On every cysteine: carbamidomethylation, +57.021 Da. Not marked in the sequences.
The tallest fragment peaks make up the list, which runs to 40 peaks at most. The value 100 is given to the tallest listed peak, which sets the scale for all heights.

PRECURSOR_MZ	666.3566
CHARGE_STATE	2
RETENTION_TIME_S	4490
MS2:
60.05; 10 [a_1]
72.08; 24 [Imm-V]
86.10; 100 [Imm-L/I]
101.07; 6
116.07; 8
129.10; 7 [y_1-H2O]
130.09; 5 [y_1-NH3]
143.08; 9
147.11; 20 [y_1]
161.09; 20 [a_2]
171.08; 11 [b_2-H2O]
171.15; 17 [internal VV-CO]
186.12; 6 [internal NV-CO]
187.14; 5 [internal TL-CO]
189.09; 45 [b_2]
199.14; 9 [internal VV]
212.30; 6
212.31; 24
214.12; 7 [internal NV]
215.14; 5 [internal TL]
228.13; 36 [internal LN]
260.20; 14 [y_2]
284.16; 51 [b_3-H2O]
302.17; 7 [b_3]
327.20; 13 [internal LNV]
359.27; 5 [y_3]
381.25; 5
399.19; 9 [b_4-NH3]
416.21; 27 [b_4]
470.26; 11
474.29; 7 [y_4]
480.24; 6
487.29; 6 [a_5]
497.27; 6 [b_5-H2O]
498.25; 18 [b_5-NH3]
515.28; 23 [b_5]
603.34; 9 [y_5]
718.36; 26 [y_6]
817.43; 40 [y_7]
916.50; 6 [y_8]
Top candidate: STLNVVDEDVIK (confidence 0.99)
Mods: none | Chemical formula: C57H98N14O22 | Cleavages seen: 10 of 11 | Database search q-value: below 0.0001 | Species: Cryptococcus neoformans | Neutral mass: 1330.699 Da | Residues whose order the peaks leave open: S1-T2

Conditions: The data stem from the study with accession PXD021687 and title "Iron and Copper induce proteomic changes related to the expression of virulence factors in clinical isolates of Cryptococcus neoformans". Sample species: Cryptococcus neoformans VNI. enzyme=trypsin. The instrument was Q Exactive HF.